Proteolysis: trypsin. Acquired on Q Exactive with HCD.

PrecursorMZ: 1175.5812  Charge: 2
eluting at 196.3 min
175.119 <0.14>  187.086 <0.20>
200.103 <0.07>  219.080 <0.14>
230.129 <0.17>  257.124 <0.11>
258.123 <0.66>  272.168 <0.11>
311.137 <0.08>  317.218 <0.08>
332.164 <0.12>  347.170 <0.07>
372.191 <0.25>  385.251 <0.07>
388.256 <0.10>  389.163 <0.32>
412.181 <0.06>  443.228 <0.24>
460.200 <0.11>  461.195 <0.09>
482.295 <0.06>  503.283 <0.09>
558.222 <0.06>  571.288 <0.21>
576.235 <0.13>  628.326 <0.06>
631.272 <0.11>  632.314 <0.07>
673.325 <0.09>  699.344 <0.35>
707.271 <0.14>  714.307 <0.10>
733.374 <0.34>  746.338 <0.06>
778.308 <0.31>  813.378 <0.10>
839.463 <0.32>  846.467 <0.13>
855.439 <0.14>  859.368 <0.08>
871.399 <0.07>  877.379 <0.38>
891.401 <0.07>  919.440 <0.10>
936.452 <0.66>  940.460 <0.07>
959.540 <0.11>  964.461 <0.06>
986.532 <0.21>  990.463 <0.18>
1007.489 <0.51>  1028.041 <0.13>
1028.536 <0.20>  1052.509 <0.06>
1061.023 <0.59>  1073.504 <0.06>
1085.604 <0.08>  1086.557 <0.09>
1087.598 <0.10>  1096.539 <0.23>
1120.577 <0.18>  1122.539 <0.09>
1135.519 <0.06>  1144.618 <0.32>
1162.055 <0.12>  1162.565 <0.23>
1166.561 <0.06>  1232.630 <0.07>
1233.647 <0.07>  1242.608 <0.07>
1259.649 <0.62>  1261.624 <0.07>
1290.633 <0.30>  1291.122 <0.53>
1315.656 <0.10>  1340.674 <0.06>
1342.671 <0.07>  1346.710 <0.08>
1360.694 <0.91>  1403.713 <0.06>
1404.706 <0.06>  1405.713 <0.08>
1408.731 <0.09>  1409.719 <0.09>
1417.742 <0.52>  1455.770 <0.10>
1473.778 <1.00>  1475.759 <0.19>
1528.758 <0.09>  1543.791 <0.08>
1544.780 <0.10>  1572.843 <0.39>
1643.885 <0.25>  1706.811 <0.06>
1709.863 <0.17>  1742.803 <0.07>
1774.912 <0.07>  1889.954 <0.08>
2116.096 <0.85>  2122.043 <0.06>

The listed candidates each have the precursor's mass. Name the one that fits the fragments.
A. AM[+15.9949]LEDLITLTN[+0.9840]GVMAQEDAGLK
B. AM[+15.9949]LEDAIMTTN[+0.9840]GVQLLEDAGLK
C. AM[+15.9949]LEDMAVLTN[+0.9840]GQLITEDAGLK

The answer is AM[+15.9949]LEDMAVLTN[+0.9840]GQLITEDAGLK, option C. Matching b and y ions: 10 for A, 12 for B and 21 for C.

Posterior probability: 0.99
Assignments: 219.080 [b2] | 317.218 [y3] | 332.164 [b3] | 388.256 [y4] | 503.283 [y5] | 558.222 [b5-H2O] | 576.235 [b5] | 707.271 [b6] | 714.307 [b7-CH4SO] | 733.374 [y7] | 778.308 [b7] | 813.378 [b8-CH4SO] | 859.368 [b8-H2O] | 877.379 [b8] | 959.540 [y9] | 990.463 [b9] | 1073.504 [b10-H2O] | 1087.598 [y10] | 1144.618 [y11] | 1259.649 [y12] | 1342.671 [y13-H2O] | 1360.694 [y13] | 1455.770 [y14-H2O] | 1473.778 [y14] | 1572.843 [y15] | 1643.885 [y16] | 1774.912 [y17] | 1889.954 [y18]